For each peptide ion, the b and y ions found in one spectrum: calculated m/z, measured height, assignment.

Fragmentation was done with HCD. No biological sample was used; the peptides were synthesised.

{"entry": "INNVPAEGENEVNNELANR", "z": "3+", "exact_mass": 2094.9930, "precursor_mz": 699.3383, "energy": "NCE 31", "peak_list": [[175.119, 75, "y1"], [228.134, 5, "b2"], [289.162, 11, "y2"], [342.177, 7, "b3"], [360.199, 49, "y3"], [473.283, 39, "y4"], [538.298, 1, "b5"], [602.326, 33, "y5"], [609.336, 1, "b6"], [716.369, 26, "y6"], [828.385, 14, "y15(2+)"], [830.411, 100, "y7"], [877.919, 4, "y16(2+)"], [924.442, 1, "b9"], [929.480, 26, "y8"], [1058.522, 4, "y9"], [1172.565, 1, "y10"], [1358.630, 1, "y12"], [1487.672, 3, "y13"], [1558.709, 2, "y14"]]}

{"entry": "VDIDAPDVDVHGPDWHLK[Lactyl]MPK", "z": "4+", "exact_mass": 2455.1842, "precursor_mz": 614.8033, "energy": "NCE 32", "peak_list": [[147.113, 47, "y1"], [188.107, 1, "y3(2+)"], [215.103, 68, "b2"], [244.166, 73, "y2"], [328.187, 19, "b3"], [375.206, 27, "y3"], [413.236, 39, "y6(2+)"], [473.240, 12, "y11(3+)"], [506.276, 26, "y7(2+)"], [563.789, 1, "y8(2+)"], [575.322, 29, "y4"], [611.304, 5, "b6"], [615.970, 5, "y15(3+)"], [640.826, 59, "y10(2+)"], [648.321, 100, "y16(3+)"], [688.406, 19, "y5"], [709.356, 48, "y11(2+)"], [758.890, 22, "y12(2+)"], [816.404, 29, "y13(2+)"], [825.465, 10, "y6"], [865.938, 28, "y14(2+)"], [923.451, 14, "y15(2+)"], [971.978, 40, "y16(2+)"], [1007.496, 8, "y17(2+)"], [1011.544, 13, "y7"], [1065.010, 8, "y18(2+)"], [1126.571, 3, "y8"], [1176.553, 10, "b11"], [1223.624, 9, "y9"], [1280.646, 39, "y10"], [1417.704, 10, "y11"], [1516.773, 2, "y12"]]}

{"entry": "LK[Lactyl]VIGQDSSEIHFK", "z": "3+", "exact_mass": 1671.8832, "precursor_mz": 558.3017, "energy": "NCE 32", "peak_list": [[147.113, 54, "y1"], [272.666, 1, "y4(2+)"], [292.194, 4, "b5(2+)"], [294.181, 32, "y2"], [314.207, 100, "b2"], [356.224, 5, "b6(2+)"], [380.703, 4, "y6(2+)"], [413.276, 91, "b3"], [413.737, 1, "b7(2+)"], [424.219, 9, "y7(2+)"], [431.240, 38, "y3"], [457.253, 2, "b8(2+)"], [481.733, 9, "y8(2+)"], [526.360, 33, "b4"], [544.324, 21, "y4"], [574.273, 7, "y10(2+)"], [583.381, 12, "b5"], [630.815, 14, "y11(2+)"], [673.367, 35, "y5"], [680.349, 9, "y12(2+)"], [711.440, 4, "b6"], [760.399, 50, "y6"], [780.407, 1, "y13(2+)"], [826.467, 6, "b7"], [847.431, 43, "y7"], [962.458, 40, "y8"], [1090.516, 1, "y9"], [1129.573, 9, "b10"], [1147.538, 33, "y10"], [1242.658, 1, "b11"], [1260.622, 4, "y11"], [1359.690, 1, "y12"]]}

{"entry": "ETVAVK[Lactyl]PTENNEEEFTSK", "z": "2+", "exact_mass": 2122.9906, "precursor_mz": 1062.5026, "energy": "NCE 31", "peak_list": [[147.113, 4, "y1"], [231.098, 7, "b2"], [234.145, 5, "y2"], [330.166, 25, "b3"], [335.193, 4, "y3"], [401.203, 54, "b4"], [482.261, 32, "y4"], [500.271, 18, "b5"], [571.290, 1, "b10(2+)"], [611.304, 3, "y5"], [664.286, 1, "y11(2+)"], [692.833, 1, "b12(2+)"], [700.388, 9, "b6"], [712.812, 11, "y12(2+)"], [740.346, 2, "y6"], [812.870, 18, "y13(2+)"], [869.389, 3, "y7"], [897.923, 2, "y15(2+)"], [983.432, 5, "y8"], [1027.531, 1, "b9"], [1097.475, 5, "y9"], [1226.517, 4, "y10"], [1327.565, 5, "y11"], [1424.618, 100, "y12"], [1624.734, 17, "y13"], [1642.744, 1, "b14"], [1723.802, 3, "y14"], [1794.839, 3, "y15"], [1977.892, 1, "b17"]]}

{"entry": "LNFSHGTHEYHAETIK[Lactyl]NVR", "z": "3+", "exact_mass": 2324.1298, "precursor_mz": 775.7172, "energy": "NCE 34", "peak_list": [[175.119, 18, "y1"], [228.134, 56, "b2"], [274.187, 3, "y2"], [375.203, 9, "b3"], [388.230, 7, "y3"], [447.714, 6, "b8(2+)"], [512.236, 12, "b9(2+)"], [570.312, 29, "y9(2+)"], [588.346, 18, "y4"], [599.294, 7, "b5"], [651.844, 9, "y10(2+)"], [656.315, 3, "b6"], [662.297, 11, "b11(2+)"], [697.815, 6, "b12(2+)"], [701.430, 13, "y5"], [716.365, 3, "y11(2+)"], [757.363, 6, "b7"], [762.337, 6, "b13(2+)"], [784.894, 10, "y12(2+)"], [802.478, 38, "y6"], [835.418, 6, "y13(2+)"], [863.929, 37, "y14(2+)"], [894.422, 9, "b8"], [931.521, 66, "y7"], [932.458, 32, "y15(2+)"], [975.974, 28, "y16(2+)"], [1002.558, 100, "y8"], [1023.464, 19, "b9"], [1049.509, 18, "y17(2+)"], [1106.530, 5, "y18(2+)"], [1139.617, 36, "y9"], [1186.528, 23, "b10"], [1302.680, 24, "y10"], [1431.723, 10, "y11"]]}

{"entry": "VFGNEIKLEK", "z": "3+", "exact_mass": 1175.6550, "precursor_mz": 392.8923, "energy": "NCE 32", "peak_list": [[147.113, 93, "y1"], [247.144, 16, "b2"], [276.155, 15, "y2"], [304.166, 3, "b3"], [315.713, 6, "y5(2+)"], [389.239, 21, "y3"], [394.719, 1, "b7(2+)"], [418.208, 1, "b4"], [437.256, 25, "y7(2+)"], [451.261, 2, "b8(2+)"], [465.766, 85, "y8(2+)"], [517.334, 27, "y4"], [539.301, 100, "y9(2+)"], [547.251, 2, "b5"], [630.419, 31, "y5"], [759.461, 12, "y6"], [873.504, 10, "y7"], [930.525, 23, "y8"]]}